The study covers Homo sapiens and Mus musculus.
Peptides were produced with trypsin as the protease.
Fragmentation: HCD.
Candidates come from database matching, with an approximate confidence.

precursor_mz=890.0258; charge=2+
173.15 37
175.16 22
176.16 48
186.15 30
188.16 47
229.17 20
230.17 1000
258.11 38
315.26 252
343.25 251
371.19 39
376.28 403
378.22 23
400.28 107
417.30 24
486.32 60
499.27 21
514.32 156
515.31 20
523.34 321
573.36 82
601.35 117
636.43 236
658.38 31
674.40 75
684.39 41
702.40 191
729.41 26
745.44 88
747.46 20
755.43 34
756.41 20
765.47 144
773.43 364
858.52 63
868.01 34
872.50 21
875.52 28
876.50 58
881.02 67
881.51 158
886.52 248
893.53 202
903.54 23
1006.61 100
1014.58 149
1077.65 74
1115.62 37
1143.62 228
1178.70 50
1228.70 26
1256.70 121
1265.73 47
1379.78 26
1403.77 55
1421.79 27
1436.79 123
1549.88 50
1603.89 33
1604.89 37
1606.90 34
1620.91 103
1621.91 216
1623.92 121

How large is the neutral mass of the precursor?
1778.037 Da = 2 × (m/z − 1.00728).

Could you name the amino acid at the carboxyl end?
Lysine, symbol K.

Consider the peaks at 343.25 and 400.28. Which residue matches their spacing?
Observed difference: 57.03. Matching residue: glycine (G). Residue mass: 57.02.

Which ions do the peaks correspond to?
376.28 [y(1) +K[TMT6plex]], 523.34 [y(2) +F], 636.43 [y(3) +L], 765.47 [y(4) +E], 893.53 [y(5) +Q], 1006.61 [y(6) +I], 1077.65 [y(7) +A], 1178.70 [y(8) +T], 1265.73 [y(9) +S], 1379.78 [y(10) +N], 1436.79 [y(11) +G], 343.25 [b(1) +[TMT6plex]-I], 400.28 [b(2) +G], 514.32 [b(3) +N], 601.35 [b(4) +S], 702.40 [b(5) +T], 773.43 [b(6) +A], 886.52 [b(7) +I], 1014.58 [b(8) +Q], 1143.62 [b(9) +E], 1256.70 [b(10) +L], 1403.77 [b(11) +F], 747.46 [y(4)-H2O], 875.52 [y(5)-H2O], 876.50 [y(5)-NH3], 684.39 [b(5)-H2O], 755.43 [b(6)-H2O], 756.41 [b(6)-NH3], 315.26 [a(1)], 486.32 [a(3)], 573.36 [a(4)], 674.40 [a(5)], 745.44 [a(6)], 858.52 [a(7)], 1115.62 [a(9)], 1228.70 [a(10)], 881.02 [parent-H2O^2], 881.51 [parent-NH3^2], 258.11 [int. QE], 371.19 [int. IQE], 230.17 [cleaved tag]

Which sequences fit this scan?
{"[TMT6plex]-IGNSTAIQELFK[TMT6plex]": "high, 99%"}

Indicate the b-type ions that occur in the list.
b1, b2, b3, b4, b5, b6, b7, b8, b9, b10 and b11.